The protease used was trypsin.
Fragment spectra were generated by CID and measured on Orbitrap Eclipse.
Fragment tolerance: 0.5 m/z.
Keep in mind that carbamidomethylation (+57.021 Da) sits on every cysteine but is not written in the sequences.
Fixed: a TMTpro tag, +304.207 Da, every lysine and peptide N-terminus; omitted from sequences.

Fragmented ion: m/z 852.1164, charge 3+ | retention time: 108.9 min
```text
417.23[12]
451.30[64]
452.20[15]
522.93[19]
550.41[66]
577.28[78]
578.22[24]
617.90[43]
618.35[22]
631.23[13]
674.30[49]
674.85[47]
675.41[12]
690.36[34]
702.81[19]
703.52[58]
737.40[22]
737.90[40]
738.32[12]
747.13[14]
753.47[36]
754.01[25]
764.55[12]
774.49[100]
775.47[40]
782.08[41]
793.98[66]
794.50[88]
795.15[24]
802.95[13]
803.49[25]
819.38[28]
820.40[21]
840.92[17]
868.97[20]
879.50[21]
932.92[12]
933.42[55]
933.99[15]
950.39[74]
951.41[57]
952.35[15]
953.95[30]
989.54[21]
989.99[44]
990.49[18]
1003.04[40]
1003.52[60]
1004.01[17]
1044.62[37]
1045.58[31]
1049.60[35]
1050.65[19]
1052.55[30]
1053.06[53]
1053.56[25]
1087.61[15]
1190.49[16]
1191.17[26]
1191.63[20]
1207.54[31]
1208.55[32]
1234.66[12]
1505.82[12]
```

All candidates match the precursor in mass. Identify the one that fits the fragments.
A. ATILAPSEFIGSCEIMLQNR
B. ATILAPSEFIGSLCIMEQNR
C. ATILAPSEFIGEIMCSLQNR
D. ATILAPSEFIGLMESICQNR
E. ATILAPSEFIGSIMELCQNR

E: ATILAPSEFIGSIMELCQNR. Matched b and y ions stand at 7 for A, 7 for B, 6 for C, 8 for D and 10 for E.

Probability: 99%
What each peak is: 417.23 -> y3 | 577.28 -> y4 | 578.22 -> y4 isotope | 674.30 -> b10^2 | 690.36 -> y5 | 702.81 -> b11^2 | 703.52 -> b4 | 737.40 -> b12-18^2 | 774.49 -> b5 | 775.47 -> b5 isotope | 793.98 -> b13-18^2 | 802.95 -> b13^2 | 819.38 -> y6 | 868.97 -> b14^2 | 932.92 -> b15^2 | 950.39 -> y7 | 951.41 -> y7 isotope | 989.99 -> b16^2 | 1087.61 -> b8 | 1190.49 -> b19^2 or y10-17 | 1207.54 -> y10 | 1234.66 -> b9